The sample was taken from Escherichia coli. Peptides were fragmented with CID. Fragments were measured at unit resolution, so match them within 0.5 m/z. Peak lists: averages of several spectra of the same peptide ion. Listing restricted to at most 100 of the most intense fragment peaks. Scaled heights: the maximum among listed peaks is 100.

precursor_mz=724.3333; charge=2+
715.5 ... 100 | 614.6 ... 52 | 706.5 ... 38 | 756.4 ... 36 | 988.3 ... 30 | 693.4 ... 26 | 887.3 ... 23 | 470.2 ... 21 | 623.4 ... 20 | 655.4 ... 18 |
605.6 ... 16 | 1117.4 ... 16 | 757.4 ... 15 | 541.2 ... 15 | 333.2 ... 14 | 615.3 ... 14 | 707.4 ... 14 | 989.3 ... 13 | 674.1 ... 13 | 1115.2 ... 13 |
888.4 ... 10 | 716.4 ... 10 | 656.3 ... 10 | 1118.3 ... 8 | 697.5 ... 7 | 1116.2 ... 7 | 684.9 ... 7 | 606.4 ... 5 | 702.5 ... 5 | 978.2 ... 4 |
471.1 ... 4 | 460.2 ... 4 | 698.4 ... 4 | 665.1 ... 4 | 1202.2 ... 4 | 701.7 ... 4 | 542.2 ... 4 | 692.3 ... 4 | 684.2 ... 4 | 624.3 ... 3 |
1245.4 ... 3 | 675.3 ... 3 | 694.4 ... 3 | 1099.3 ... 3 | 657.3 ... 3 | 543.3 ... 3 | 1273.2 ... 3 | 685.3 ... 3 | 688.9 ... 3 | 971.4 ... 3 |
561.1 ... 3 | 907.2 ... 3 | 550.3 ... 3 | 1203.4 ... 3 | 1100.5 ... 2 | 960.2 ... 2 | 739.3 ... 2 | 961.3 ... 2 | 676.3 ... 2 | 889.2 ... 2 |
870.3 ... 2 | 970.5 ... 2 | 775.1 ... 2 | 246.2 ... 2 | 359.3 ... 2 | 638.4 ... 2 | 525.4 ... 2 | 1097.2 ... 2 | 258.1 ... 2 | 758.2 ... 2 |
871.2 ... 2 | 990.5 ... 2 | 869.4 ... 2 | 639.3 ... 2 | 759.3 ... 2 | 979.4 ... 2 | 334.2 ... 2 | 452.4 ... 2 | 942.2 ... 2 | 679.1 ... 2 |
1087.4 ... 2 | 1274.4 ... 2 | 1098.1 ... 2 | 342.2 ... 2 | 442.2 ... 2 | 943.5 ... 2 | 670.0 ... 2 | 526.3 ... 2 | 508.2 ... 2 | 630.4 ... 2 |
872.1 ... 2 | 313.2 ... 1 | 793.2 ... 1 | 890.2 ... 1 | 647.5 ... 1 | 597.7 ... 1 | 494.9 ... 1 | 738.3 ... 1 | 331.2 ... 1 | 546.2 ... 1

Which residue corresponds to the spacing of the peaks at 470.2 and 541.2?
Peak-to-peak difference 71.0; matches alanine (A), residue mass 71.0.

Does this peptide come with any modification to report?
No reportable modification.

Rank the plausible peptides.
TTQETMTNAHSAR
Probability correct: 99%
Runners-up: nothing close

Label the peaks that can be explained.
246.2 [y2] | 333.2 [y3] | 460.2 [b4] | 470.2 [y4] | 471.1 [y4 isotope] | 541.2 [y5] | 542.2 [y5 isotope] | 561.1 [b5] | 623.4 [y11++] | 655.4 [y6] | 656.3 [y6 isotope] | 674.1 [b6-H2O or y12++] | 692.3 [b6] | 715.5 [parent-H2O++] | 739.3 [y7-NH3] | 756.4 [y7] | 757.4 [y7 isotope] | 869.4 [y8-H2O] | 870.3 [y8-NH3] | 887.3 [y8] | 888.4 [y8 isotope] | 907.2 [b8] | 960.2 [b9-H2O] | 970.5 [y9-H2O] | 971.4 [y9-NH3] | 978.2 [b9] | 988.3 [y9] | 989.3 [y9 isotope] | 1115.2 [b10] | 1116.2 [b10 isotope] | 1117.4 [y10] | 1118.3 [y10 isotope]

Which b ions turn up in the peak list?
b4, b5, b6, b8, b9 and b10.

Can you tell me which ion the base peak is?
m/z: 715.5 | Ion: parent-H2O++ | Description: the whole peptide after loss of water